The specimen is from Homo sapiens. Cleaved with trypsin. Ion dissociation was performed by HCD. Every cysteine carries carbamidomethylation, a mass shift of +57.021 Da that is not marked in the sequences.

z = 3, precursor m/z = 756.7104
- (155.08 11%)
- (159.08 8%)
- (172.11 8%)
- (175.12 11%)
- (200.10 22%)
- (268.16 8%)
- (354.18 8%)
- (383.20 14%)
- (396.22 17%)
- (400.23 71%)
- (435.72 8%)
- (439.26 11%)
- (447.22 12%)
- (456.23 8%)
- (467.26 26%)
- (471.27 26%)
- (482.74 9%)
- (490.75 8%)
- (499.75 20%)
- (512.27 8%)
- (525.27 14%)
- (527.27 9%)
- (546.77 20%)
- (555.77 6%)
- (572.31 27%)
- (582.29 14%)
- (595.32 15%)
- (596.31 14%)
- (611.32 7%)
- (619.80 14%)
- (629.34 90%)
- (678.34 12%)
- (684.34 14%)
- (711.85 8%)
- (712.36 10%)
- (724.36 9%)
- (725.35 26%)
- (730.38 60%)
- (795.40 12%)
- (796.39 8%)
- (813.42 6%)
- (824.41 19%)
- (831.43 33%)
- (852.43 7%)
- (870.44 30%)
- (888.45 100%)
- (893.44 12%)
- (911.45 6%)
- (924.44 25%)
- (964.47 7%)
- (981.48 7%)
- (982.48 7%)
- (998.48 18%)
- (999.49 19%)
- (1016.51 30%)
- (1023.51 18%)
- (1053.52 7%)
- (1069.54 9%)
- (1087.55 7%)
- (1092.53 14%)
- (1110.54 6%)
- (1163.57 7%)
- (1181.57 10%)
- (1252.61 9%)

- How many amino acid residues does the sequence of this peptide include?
  It has 25 residues.

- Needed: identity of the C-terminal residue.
  R, that is, arginine.

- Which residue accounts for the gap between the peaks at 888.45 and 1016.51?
  Measured gap 128.06 versus residue mass 128.06: a match to glutamine (Q).

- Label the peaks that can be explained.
  175.12: y1+
400.23: y4+
471.27: y5+
572.31: y6+
629.34: y7+
730.38: y8+
831.43: y9+
888.45: y10+
1016.51: y11+
1087.55: y12+
200.10: b3+
354.18: b5+
467.26: b6+
595.32: b7+
724.36: b8+
795.40: b9+
924.44: b10+
1023.51: b11+
1110.54: b12+
1181.57: b13+
1252.61: b14+
383.20: y4-NH3+
611.32: y7-H2O+
813.42: y9-H2O+
870.44: y10-H2O+
435.72: y10-H2O++
999.49: y11-NH3+
499.75: y11-H2O++
1069.54: y12-H2O+
1092.53: b12-H2O+
1163.57: b13-H2O+
172.11: a3+
439.26: a6+
155.08: int. PG
159.08: int. SA
268.16: int. PGI
396.22: int. PGIQ
525.27: int. PGIQE
596.31: int. PGIQEA

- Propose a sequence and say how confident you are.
  AGAPGIQEAEVSAAQGTTGTAPGAR
Posterior probability: 0.99

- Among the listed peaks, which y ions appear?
  y1, y4, y5, y6, y7, y8, y9, y10, y11 and y12.